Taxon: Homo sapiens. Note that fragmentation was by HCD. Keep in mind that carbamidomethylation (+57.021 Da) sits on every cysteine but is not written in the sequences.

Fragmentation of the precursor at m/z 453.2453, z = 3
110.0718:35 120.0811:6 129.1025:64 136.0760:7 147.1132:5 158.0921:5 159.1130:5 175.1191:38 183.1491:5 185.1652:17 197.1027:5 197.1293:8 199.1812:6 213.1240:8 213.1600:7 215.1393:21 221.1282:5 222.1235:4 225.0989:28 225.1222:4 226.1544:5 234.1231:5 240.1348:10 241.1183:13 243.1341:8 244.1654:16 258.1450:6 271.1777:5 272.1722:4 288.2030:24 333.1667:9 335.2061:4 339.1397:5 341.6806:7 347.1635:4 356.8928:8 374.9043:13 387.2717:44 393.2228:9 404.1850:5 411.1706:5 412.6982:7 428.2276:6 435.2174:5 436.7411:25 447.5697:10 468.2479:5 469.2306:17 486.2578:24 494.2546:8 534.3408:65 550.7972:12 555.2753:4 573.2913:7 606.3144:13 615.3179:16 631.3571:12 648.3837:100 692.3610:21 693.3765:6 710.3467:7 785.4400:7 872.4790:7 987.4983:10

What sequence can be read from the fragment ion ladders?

The neutral mass calculated from the precursor m/z 453.2453 and charge 3+ is 1356.714 Da.

y series (read from the C-terminus; start 19.018, water plus a proton):
y1 175.1191: +156.1013 = R
y2 288.2030: +113.0839 = L/I
y3 387.2717: +99.0687 = V
y4 534.3408: +147.0691 = F
y5 648.3837: +114.0429 = N
y6 785.4400: +137.0563 = H
y7 872.4790: +87.0390 = S
y8 987.4983: +115.0193 = D
End of the y ladder to MH+: 370.22 = an unresolved gap

b ions in order from the N-terminus, measured from a proton (1.007):
b2 258.1450: +257.1377 = a gap, perhaps E + K, or R + T
b4 486.2578: +228.1128 = a gap, perhaps D + L/I, or E + V, or M + P
b5 573.2913: +87.0335 = S
b6 710.3467: +137.0554 = H

Across the two ladders, b 258.1450 to the complement of y 987.4983: 113.09 = L/I

These singly charged ions give only part of the sequence: [257.1377]LDSHNFVLR. L is written for L/I.

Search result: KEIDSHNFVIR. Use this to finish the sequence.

KE accounts for the 257.1377 gap (calc. 257.138).
Its calculated mass is 1356.715 Da, and the precursor gives 1356.714.

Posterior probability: 99%
Identified fragments: 110.0718 (imm H), 120.0811 (imm F), 158.0921 (y1-NH3), 175.1191 (y1), 185.1652 (internal VI-CO), 197.1027 (internal SH-CO), 213.1600 (internal VI), 215.1393 (internal EI-CO), 225.0989 (internal SH), 225.1222 (internal EI-H2O), 240.1348 (b2-H2O), 241.1183 (b2-NH3), 243.1341 (internal EI), 258.1450 (b2), 271.1777 (y2-NH3), 288.2030 (y2), 339.1397 (internal SHN), 347.1635 (b6-NH3^2), 387.2717 (y3), 393.2228 (y6^2), 404.1850 (b7-NH3^2), 412.6982 (b7^2), 428.2276 (y7-NH3^2), 436.7411 (y7^2), 447.5697 (precursor-NH3^3), 468.2479 (b4-H2O), 469.2306 (b4-NH3), 486.2578 (b4), 494.2546 (y8^2), 534.3408 (y4), 550.7972 (y9^2), 555.2753 (b5-H2O), 573.2913 (b5), 606.3144 (y10-H2O^2), 615.3179 (y10^2), 631.3571 (y5-NH3), 648.3837 (y5), 710.3467 (b6), 785.4400 (y6), 872.4790 (y7), 987.4983 (y8)